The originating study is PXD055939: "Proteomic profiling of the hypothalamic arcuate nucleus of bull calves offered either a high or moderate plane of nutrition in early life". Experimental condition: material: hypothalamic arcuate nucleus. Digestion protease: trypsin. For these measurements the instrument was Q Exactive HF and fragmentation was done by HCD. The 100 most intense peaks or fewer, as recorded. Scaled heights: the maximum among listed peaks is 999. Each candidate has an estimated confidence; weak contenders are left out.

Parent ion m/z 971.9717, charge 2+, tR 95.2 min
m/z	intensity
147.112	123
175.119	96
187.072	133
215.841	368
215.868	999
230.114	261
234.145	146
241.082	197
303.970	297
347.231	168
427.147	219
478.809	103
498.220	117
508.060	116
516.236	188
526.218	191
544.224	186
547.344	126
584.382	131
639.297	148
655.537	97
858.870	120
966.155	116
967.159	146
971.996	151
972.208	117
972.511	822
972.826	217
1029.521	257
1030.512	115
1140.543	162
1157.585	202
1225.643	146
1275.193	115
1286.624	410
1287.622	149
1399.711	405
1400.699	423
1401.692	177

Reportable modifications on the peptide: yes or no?
No, none.

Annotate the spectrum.
1286.624,y11+
1399.711,y12+
1029.521,y9+
427.147,b4-H2O+
1157.585,y10+
241.082,b2-H2O+
526.218,b5-H2O+
544.224,b5+
347.231,y3+
1140.543,y10-NH3+
1287.622,y11+ M+1
639.297,b6-H2O+
234.145,y2+
187.072,int(EG)
547.344,y5+
147.112,y1+

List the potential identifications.
* EEEGVLEQGDFYSLLSK | 0.99